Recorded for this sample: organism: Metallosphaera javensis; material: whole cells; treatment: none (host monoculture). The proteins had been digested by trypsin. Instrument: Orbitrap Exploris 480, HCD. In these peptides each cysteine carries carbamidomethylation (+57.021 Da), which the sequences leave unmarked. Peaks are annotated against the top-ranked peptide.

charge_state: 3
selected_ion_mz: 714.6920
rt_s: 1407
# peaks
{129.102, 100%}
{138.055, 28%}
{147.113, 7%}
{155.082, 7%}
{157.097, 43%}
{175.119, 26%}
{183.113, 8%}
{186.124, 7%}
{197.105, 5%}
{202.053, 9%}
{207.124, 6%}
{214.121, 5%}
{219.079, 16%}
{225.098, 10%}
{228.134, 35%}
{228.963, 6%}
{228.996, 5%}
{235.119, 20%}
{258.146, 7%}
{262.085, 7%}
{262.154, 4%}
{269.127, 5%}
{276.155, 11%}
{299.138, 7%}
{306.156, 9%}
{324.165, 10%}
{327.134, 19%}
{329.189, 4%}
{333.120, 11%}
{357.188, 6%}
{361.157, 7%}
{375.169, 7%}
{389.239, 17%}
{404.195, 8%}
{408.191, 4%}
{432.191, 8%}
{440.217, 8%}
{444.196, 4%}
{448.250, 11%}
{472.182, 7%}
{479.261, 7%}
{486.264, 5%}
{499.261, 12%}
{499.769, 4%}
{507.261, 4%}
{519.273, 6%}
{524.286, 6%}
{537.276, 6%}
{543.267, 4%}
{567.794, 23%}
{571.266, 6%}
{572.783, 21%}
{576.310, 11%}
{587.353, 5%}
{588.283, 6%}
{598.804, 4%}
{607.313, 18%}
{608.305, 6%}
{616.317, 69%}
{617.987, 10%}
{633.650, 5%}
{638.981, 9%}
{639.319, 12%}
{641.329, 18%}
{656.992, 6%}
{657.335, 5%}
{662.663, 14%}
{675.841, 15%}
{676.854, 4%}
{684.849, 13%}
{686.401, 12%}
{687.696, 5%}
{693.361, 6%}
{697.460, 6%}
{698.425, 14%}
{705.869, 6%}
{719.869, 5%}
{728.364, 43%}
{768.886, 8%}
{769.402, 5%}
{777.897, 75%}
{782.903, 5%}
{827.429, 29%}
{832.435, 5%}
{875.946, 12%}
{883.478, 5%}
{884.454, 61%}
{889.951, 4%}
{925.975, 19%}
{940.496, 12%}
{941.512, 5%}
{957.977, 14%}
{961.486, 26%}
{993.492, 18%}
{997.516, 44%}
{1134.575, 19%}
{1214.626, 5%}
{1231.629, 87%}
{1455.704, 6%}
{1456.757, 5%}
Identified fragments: {"129.102": "a2", "157.097": "b2", "175.119": "y1", "186.124": "internal NV-CO", "197.105": "internal SH-CO", "207.124": "internal HP-CO", "214.121": "internal NV", "219.079": "internal AM[Oxidation]", "225.098": "internal SH", "228.134": "b3", "235.119": "internal HP", "262.085": "internal M[Oxidation]N", "262.154": "y2", "306.156": "internal VSH-H2O", "324.165": "internal VSH", "333.120": "internal AM[Oxidation]N", "357.188": "y6(2+)", "375.169": "b4", "432.191": "internal VAM[Oxidation]N", "448.250": "y4", "472.182": "b5-NH3", "499.261": "y10(2+)", "524.286": "b6-CH4SO", "567.794": "y11(2+)", "576.310": "y5", "588.283": "b6", "607.313": "y12-H2O(2+)", "616.317": "y12(2+)", "638.981": "y18(3+)", "639.319": "y18(3+) 13C", "662.663": "y19(3+)", "675.841": "y13-H2O(2+)", "684.849": "y13(2+)", "693.361": "precursor-CH4SO(3+)", "728.364": "y14(2+)", "768.886": "y15-H2O(2+)", "777.897": "y15(2+)", "827.429": "y16(2+)", "875.946": "y17-NH3(2+)", "883.478": "y8", "884.454": "y17(2+)", "925.975": "y18-CH4SO(2+)", "940.496": "y9", "957.977": "y18(2+)", "961.486": "y19-CH4SO(2+)", "993.492": "y19(2+)", "997.516": "y10", "1134.575": "y11", "1231.629": "y12"}
Match: GVAM[Oxidation]NVVSHPHGGGLHQSVSR
Confidence: very high
Close rivals: none close
Modifications: oxidation on M4
Chemical formula: C89H144N32O28S
Calculated mass: 2141.0549 Da
Precursor error: -0.3 ppm
Bond coverage: 17 of 20
Stretches of unproven order: G1-V2, G14-L15, S18-V19